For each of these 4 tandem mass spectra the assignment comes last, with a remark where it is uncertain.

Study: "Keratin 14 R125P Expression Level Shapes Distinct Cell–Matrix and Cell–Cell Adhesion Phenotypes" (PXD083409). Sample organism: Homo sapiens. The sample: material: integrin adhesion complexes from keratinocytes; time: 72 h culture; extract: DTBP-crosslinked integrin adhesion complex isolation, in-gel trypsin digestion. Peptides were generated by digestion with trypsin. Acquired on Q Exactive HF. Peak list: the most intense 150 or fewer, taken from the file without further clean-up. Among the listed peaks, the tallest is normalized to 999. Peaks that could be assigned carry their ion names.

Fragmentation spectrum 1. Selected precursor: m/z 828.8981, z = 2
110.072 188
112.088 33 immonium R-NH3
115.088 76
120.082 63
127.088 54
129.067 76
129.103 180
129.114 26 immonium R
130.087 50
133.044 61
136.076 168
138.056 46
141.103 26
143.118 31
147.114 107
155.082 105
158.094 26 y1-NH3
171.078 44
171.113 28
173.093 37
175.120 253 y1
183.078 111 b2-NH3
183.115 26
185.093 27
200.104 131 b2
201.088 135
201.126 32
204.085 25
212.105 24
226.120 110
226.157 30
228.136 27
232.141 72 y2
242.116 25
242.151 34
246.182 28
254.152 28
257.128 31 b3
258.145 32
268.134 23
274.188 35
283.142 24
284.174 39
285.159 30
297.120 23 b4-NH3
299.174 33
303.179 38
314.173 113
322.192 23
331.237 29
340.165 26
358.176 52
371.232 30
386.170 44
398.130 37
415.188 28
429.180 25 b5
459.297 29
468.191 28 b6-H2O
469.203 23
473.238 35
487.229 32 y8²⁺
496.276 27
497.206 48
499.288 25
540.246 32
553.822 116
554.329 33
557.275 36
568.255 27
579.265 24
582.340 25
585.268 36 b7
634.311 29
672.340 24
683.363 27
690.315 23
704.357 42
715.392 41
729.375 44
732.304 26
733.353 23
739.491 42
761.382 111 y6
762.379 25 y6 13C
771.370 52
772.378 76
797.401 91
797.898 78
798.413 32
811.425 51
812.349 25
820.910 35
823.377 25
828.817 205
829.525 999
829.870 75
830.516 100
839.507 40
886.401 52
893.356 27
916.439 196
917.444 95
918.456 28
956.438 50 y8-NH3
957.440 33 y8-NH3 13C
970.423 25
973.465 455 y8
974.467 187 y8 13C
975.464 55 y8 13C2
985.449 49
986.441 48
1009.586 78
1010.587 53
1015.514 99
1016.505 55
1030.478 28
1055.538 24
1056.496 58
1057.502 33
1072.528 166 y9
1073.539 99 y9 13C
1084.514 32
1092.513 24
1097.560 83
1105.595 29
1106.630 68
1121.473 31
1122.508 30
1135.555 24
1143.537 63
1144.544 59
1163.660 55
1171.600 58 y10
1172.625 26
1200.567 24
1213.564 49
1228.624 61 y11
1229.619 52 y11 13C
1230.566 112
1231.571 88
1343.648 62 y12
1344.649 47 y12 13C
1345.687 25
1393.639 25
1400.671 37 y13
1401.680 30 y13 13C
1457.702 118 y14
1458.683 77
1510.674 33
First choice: AQGGDGVVPDTE(+57.02)LEGR
Assignment confidence: long shot, 35%
Could also be: AQGGDGVVPDTELE(+57.02)GR, long shot, 35%; AQGGDGVVPD(+57.02)TELEGR, long shot, 5%
Same sequence; the site is what is uncertain.

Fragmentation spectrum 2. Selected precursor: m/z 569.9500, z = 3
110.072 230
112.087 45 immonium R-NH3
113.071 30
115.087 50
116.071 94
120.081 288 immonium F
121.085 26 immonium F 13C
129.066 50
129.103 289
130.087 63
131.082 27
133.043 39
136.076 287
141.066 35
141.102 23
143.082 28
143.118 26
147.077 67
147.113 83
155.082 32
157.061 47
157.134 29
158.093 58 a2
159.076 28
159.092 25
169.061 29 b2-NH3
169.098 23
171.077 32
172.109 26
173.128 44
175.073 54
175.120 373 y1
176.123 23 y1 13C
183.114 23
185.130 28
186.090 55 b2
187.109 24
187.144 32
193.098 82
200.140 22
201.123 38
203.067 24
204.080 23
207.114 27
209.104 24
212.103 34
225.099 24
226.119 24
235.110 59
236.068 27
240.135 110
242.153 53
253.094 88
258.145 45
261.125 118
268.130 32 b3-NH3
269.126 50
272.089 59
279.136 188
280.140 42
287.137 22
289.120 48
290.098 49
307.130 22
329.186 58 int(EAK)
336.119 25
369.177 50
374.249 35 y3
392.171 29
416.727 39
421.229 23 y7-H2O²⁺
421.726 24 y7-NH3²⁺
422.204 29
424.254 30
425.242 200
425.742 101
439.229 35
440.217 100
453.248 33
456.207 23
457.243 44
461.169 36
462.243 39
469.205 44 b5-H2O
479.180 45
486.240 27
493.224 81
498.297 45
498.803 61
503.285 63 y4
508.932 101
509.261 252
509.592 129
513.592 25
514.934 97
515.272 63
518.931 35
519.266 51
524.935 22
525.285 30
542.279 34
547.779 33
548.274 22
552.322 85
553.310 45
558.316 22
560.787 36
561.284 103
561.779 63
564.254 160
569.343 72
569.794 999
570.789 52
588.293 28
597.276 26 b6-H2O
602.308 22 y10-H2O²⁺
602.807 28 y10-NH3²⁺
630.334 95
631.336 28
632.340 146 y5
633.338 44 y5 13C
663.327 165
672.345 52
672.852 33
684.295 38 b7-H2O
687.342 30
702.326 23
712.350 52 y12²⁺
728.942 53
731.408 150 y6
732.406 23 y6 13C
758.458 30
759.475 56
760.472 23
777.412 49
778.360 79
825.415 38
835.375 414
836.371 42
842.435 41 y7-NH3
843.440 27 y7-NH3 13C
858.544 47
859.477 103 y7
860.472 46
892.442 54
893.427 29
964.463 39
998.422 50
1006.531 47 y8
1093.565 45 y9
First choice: QGVSDQSFQVEEAKR
Assignment confidence: near certain, 99%
Could also be: none in contention
PTMs: none | Precursor error: +3.4 ppm | Intensity explained: 19% | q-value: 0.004 | Protein match: Laminin subunit gamma-2 (LAMC2, Q13753) | Position in protein: 859-873

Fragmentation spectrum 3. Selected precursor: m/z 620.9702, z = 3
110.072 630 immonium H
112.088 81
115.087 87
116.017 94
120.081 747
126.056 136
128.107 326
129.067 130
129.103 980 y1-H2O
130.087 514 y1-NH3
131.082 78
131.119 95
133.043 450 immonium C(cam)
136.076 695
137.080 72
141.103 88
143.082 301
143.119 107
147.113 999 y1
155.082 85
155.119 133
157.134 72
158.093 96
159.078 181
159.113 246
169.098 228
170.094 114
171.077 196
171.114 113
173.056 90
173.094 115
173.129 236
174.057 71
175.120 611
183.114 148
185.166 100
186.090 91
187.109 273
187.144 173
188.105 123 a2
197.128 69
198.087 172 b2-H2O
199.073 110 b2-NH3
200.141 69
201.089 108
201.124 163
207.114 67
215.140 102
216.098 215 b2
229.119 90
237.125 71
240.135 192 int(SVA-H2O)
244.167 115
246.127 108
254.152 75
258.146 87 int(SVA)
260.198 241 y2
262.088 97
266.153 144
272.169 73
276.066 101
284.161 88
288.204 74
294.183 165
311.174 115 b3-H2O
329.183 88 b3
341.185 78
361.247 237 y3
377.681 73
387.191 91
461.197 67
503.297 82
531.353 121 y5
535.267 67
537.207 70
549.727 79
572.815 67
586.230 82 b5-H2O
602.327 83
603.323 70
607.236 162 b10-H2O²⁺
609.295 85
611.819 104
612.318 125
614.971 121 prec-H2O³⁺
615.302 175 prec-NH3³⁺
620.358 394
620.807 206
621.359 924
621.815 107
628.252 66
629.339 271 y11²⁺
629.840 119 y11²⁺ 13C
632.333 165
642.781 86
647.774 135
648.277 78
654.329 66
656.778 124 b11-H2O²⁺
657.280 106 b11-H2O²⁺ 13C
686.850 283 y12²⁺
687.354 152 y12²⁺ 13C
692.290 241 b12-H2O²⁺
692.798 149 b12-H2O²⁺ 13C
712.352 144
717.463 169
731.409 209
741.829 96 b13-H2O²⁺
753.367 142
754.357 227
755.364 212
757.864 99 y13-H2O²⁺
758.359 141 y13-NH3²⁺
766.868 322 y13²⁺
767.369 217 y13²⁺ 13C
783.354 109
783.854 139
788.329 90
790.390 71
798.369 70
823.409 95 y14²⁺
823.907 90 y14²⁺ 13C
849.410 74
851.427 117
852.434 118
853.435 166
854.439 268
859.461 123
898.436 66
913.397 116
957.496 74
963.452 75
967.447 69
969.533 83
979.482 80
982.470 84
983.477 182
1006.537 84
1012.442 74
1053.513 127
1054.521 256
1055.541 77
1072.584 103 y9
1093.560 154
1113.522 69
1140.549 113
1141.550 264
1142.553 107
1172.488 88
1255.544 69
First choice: QSLC(+57.02)DGQW(+31.99)HSVAVTIK
Assignment confidence: very likely, 85%
Could also be: none in contention
PTMs: carbamidomethylation on C4 and dioxidation on W8 | Precursor error: +2.8 ppm | Intensity explained: 34% | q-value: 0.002 | Protein match: Laminin subunit alpha-3 (LAMA3, Q16787) | Position in protein: 3234-3249

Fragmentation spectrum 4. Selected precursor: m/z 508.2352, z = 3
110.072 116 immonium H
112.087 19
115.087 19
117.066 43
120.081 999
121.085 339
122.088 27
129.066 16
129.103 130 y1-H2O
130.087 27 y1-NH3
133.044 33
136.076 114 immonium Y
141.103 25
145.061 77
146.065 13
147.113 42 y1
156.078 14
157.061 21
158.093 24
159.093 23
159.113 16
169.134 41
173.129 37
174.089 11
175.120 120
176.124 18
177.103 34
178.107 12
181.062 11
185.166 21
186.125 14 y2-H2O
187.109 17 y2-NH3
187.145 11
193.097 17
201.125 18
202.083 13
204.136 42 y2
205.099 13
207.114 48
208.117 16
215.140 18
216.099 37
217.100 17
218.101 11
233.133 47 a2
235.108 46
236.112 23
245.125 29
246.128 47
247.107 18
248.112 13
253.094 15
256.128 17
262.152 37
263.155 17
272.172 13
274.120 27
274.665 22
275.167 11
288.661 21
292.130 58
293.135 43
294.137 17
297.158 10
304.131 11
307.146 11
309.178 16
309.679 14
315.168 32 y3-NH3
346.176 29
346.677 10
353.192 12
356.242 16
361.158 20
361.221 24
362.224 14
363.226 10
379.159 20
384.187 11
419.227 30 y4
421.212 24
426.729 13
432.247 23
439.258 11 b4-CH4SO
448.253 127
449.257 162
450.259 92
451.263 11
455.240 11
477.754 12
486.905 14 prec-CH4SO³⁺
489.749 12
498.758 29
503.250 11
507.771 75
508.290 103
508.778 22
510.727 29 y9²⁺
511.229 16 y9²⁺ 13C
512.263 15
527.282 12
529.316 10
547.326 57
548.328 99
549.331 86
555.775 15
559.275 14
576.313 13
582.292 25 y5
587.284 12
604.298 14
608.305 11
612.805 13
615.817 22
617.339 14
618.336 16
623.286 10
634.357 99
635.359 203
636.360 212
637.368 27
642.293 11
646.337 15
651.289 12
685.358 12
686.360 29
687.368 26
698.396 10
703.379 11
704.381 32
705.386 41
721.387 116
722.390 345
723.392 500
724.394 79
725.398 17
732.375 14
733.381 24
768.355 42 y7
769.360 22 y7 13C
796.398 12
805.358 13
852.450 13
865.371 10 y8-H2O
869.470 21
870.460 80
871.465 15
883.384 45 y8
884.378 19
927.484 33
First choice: M(+15.99)IELHN(+0.98)GEYSQGK
Assignment confidence: very likely, 90%
Could also be: none in contention
PTMs: oxidation on M1 and deamidation on N6 | Precursor error: +4.5 ppm | Intensity explained: 12% | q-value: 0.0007 | Protein match: Cathepsin L2 (CTSV, O60911) | Position in protein: 58-70